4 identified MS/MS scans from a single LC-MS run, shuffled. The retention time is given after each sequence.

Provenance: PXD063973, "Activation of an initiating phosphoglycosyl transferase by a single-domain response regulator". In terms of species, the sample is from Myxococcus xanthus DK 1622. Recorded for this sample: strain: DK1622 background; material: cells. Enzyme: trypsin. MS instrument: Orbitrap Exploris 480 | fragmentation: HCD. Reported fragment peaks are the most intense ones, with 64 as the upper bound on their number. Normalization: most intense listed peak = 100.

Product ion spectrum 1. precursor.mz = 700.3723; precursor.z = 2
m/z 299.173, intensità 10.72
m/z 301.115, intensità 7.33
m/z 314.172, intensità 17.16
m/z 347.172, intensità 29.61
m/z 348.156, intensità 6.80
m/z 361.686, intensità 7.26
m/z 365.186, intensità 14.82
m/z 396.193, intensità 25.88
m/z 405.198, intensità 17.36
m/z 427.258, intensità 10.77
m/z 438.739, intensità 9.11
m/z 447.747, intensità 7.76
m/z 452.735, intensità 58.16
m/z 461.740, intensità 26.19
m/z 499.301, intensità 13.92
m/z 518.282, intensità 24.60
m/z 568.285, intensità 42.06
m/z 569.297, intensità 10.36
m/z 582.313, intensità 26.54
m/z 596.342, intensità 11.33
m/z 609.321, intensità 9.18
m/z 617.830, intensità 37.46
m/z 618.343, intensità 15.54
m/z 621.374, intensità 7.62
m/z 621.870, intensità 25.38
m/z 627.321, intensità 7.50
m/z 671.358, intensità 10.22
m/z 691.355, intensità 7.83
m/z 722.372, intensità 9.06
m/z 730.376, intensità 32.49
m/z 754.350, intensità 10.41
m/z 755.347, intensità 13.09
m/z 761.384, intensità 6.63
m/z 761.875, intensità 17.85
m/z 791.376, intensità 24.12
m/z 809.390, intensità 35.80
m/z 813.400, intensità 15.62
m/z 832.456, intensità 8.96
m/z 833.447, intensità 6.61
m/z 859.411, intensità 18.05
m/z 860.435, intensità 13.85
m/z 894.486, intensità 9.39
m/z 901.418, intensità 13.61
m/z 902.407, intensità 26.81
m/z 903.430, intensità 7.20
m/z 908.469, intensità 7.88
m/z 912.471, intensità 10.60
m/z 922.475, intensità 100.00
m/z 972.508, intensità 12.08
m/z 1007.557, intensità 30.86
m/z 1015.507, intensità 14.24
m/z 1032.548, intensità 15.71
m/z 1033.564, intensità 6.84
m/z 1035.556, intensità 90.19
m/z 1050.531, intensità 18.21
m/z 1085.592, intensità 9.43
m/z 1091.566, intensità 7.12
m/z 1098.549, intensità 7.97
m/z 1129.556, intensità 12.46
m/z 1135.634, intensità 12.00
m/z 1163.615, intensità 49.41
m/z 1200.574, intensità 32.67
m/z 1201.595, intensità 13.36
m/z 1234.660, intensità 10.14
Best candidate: ARPENPGSLIQAF
Confidence: very high, 99%
Peak labels:
ion	m/z
y3	365.186
y8	832.456
b5	568.285
b7^2+	361.686
b8	809.390
b8^2+	405.198
b9	922.475
b9^2+	461.740
b10	1035.556
b10^2+	518.282
b11	1163.615
b11^2+	582.313
b12	1234.660
b12^2+	617.830
y3-18	347.172
y3-17	348.156
b8-18	791.376
b8-18^2+	396.193
b9-18^2+	452.735
b12-17^2+	609.321
a10	1007.557
internal-PGSLIQ	596.342
Eluted at 29.3 min

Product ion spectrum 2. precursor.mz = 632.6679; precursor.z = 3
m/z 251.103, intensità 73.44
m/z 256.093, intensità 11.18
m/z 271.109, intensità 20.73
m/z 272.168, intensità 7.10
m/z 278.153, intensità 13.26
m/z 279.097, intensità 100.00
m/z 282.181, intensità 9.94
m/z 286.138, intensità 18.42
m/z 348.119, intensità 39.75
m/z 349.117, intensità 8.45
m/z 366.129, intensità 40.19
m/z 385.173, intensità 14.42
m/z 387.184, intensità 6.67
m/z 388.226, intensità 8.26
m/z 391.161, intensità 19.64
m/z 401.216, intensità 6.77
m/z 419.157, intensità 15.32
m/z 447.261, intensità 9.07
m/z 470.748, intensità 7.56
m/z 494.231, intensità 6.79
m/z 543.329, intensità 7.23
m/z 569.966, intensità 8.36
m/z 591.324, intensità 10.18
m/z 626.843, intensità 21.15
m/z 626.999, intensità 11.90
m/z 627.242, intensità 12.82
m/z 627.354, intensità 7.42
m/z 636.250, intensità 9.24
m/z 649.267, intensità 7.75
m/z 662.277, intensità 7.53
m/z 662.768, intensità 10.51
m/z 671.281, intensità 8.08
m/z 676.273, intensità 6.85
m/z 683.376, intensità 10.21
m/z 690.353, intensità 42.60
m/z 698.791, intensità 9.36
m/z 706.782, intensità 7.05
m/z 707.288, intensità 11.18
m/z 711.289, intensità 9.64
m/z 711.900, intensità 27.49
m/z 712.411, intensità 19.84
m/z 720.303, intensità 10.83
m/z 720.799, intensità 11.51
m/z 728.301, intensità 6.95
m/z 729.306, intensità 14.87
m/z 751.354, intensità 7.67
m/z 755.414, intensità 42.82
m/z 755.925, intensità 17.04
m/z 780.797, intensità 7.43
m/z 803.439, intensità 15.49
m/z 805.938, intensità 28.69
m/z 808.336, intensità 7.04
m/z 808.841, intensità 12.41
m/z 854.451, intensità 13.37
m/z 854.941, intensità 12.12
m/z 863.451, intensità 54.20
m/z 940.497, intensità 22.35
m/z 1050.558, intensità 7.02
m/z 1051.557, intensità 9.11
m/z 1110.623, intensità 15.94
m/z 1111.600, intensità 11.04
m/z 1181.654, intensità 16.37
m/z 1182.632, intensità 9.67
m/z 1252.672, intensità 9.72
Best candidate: GLDTSGLAAGLHLPVSEMK
Confidence: very high, 99%
Peak labels:
ion	m/z
y2	278.153
y4	494.231
y6	690.353
y7	803.439
y8	940.497
y8^2+	470.748
y11	1181.654
y11^2+	591.324
y12	1252.672
y12^2+	626.843
y13^2+	683.376
y14^2+	711.900
y15^2+	755.414
y16^2+	805.938
y17^2+	863.451
b3	286.138
b4	387.184
y17-18^2+	854.451
y17-17^2+	854.941
p-17^3+	626.999
Eluted at 30.8 min

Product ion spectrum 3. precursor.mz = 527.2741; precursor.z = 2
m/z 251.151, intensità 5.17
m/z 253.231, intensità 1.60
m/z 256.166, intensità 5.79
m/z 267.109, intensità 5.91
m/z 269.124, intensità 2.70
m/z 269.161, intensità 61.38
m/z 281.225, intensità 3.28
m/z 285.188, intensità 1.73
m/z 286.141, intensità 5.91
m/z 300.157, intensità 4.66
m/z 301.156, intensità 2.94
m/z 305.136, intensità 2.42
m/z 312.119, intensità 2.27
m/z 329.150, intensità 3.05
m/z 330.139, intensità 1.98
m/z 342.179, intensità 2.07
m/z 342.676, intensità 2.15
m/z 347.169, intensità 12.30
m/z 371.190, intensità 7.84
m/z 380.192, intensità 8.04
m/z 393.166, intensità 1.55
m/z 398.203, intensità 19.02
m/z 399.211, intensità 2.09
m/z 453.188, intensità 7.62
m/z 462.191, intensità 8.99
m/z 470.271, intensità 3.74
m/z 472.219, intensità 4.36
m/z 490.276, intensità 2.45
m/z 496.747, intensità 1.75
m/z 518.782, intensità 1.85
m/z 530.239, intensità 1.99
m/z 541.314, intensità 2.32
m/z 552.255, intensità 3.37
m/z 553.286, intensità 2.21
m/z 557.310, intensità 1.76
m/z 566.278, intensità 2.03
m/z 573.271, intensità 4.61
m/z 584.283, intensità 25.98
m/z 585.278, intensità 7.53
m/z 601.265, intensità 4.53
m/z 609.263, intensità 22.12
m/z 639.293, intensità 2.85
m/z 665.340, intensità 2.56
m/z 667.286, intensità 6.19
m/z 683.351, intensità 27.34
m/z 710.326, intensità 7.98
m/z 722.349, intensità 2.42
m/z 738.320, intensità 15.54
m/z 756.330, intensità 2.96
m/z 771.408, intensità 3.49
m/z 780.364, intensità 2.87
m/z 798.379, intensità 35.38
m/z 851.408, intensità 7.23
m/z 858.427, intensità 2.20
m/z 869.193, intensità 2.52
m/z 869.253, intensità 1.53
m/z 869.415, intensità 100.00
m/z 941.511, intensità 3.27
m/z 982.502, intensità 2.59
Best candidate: ALADVWEHL
Confidence: very high, 99%
Peak labels:
ion	m/z
y2	269.161
y3	398.203
y4	584.283
y5	683.351
y5^2+	342.179
y6	798.379
y7	869.415
y8	982.502
b3	256.166
b4	371.190
y2-18	251.151
y3-18	380.192
y4-18	566.278
y5-18	665.340
y6-18	780.364
y7-18	851.408
internal-EH	267.109
internal-ADV	286.141
internal-LAD	300.157
internal-WEH	453.188
internal-ADVW	472.219
internal-VWEH	552.255
Eluted at 32.0 min

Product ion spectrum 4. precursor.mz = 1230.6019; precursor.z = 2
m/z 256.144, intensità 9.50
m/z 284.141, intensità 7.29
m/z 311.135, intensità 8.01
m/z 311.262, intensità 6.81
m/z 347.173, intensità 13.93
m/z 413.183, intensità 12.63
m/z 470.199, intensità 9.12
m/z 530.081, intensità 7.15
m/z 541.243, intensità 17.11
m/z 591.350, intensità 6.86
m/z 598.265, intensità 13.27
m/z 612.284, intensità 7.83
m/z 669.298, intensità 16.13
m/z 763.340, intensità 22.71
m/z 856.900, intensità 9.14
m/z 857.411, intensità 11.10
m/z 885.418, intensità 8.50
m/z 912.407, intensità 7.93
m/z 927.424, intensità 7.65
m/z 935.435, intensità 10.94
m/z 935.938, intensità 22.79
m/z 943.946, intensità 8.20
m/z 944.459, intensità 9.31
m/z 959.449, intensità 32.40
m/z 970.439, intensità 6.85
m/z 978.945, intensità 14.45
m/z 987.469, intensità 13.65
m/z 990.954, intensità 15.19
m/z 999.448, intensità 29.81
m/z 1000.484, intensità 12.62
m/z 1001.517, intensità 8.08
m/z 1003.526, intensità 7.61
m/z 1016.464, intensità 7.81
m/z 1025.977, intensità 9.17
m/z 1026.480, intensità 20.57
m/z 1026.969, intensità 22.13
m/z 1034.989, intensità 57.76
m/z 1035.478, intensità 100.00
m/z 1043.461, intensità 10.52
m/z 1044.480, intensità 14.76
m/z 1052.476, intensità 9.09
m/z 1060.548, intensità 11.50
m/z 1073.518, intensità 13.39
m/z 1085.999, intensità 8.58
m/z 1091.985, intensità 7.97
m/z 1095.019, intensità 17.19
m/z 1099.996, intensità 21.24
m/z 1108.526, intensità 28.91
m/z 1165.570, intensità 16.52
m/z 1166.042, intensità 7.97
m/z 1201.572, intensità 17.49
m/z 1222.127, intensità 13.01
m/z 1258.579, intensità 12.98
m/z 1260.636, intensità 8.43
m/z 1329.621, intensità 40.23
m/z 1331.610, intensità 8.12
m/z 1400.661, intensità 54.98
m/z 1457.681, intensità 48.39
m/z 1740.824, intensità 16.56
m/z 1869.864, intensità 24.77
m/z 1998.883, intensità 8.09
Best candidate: IEGNPDHPVNQGAAGPWEQAFLL
Confidence: very high, 99%
Peak labels:
ion	m/z
y5	591.350
y8	1003.526
y9	1060.548
b7	763.340
b9	959.449
b10	1073.518
b11	1201.572
b12	1258.579
b13	1329.621
b14	1400.661
b15	1457.681
b17	1740.824
b18	1869.864
b18^2+	935.435
b19^2+	999.448
b20^2+	1034.989
b21^2+	1108.526
b19-17^2+	990.954
b20-18^2+	1025.977
b20-17^2+	1026.480
b21-17^2+	1099.996
internal-PW-28	256.144
internal-PW	284.141
internal-QAF	347.173
internal-PWE	413.183
internal-PWEQ	541.243
internal-PWEQA	612.284
b18^2+ isotope	935.938
Eluted at 36.6 min